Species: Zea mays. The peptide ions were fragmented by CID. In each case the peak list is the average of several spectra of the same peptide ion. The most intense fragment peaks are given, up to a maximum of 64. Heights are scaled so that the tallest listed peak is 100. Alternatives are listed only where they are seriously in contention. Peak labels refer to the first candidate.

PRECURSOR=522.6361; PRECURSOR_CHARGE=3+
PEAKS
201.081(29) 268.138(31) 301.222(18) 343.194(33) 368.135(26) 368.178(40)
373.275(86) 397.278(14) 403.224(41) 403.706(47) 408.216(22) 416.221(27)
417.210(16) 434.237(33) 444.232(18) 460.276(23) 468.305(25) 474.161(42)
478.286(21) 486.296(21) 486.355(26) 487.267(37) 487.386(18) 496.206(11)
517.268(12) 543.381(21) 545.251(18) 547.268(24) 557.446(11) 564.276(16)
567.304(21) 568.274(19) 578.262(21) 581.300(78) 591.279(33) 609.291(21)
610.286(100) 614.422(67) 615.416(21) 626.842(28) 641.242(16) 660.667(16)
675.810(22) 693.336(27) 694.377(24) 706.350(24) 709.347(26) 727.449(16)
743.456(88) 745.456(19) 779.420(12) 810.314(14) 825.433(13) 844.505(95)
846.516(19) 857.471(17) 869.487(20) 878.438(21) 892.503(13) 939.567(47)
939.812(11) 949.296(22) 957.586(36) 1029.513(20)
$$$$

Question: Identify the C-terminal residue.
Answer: Lysine [K].

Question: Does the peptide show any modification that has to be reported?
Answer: No, none.

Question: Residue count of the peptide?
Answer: Number of residues: 14.

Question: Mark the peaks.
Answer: 373.28 y3, 486.36 y4, 543.38 y5, 614.42 y6, 743.46 y7, 844.51 y8, 957.59 y9, 609.29 b5, 939.57 y9-H2O, 591.28 b5-H2O, 581.30 a5, 397.28 internal GIII, 615.42 y6 iso1

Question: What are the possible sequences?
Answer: FLSNFLTEAGIIIK
Reliability: almost certain
Alternatives: none close

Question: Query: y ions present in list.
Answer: y3, y4, y5, y6, y7, y8 and y9.

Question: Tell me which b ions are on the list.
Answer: b5.

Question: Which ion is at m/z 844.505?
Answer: m/z 844.505 is labelled y8, which refers to the last 8 residues (TEAGIIIK), charge 1+.